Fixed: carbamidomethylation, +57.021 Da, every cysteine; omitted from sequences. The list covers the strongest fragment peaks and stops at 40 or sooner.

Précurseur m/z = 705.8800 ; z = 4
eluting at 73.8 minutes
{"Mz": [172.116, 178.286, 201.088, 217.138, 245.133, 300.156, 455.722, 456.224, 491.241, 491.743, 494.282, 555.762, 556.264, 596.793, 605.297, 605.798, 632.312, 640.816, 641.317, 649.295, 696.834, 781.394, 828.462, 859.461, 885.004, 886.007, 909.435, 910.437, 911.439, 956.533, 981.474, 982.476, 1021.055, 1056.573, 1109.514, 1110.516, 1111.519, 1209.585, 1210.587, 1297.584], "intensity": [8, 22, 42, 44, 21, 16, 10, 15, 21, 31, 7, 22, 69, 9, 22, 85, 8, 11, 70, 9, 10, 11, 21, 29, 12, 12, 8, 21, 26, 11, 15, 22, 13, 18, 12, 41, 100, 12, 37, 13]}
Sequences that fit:
1) MIYSTLAEE(me)LSTTVHALALHTYTIK 35%
Matched peaks:
217.138  a2
859.461  y23^3+
828.462  y15^2+
245.133  b2
1056.573  y19^2+
1021.055  y18^2+
885.004  y16^2+
956.533  y17^2+
909.435  b8

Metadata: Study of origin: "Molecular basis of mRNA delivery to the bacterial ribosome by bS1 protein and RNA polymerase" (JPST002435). Species sampled: Escherichia coli. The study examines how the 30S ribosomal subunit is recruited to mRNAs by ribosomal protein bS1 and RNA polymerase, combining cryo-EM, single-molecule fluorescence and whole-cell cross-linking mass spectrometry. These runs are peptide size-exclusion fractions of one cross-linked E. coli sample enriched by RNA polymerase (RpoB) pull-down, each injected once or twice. Protease for the digest: trypsin. Mass spectrometer Orbitrap Fusion Lumos, fragmentation HCD.